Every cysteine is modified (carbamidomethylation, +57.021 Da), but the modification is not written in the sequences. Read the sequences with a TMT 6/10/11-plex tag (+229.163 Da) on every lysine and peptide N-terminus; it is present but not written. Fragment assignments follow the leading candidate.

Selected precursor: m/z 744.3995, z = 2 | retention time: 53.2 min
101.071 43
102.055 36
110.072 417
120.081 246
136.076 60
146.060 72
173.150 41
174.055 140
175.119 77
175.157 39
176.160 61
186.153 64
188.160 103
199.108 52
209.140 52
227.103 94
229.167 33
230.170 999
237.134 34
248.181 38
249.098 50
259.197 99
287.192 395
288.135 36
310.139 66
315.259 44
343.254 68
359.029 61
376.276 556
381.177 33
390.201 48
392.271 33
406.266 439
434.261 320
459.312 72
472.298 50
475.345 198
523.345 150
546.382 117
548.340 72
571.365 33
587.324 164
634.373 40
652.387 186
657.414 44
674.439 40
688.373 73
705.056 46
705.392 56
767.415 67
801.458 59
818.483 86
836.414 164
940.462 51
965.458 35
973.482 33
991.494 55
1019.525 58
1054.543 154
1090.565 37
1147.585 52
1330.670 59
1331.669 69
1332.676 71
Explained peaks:
y1 +K	376.28
y2 +F	523.35
y3 +E	652.39
y4 +D	767.42
y6 +PW(+3.99)	1054.54
b1 +G	287.19
b2 +F	434.26
b5 +PW(+3.99)D	836.41
b6 +E	965.46
y3-H2O	634.37
y5-NH3	940.46
a1	259.20
a2	406.27
E immonium	102.06
F immonium	120.08
tag ion	230.17
Top candidate: GFPW(+3.99)DEFK (0.90)
Elemental formula: C66[13C]8H104N12[15N]2O18; Calculated mass: 1486.7862 Da; Matched intensity: 54%; Cleavages seen: 6 of 7; Protein's organism: Mus musculus; Stretches of unproven order: P3-W4

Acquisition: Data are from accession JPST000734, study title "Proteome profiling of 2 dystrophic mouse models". The sample was prepared from Mus musculus. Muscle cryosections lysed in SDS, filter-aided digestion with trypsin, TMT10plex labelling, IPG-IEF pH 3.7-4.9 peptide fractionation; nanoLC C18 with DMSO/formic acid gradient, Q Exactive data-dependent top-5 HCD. Conditions of this sample: strain: C57BL/6 background; material: tibialis anterior muscle; health: mixed: healthy and Duchenne muscular dystrophy models; time: 16 weeks of age; multiplexed genotypes: wild type, mdx, mdx52 (3 mice each); fraction: IEF fraction 45. Peptides were produced with trypsin as the protease. The measurements used Q Exactive as the mass spectrometer and HCD for fragmentation.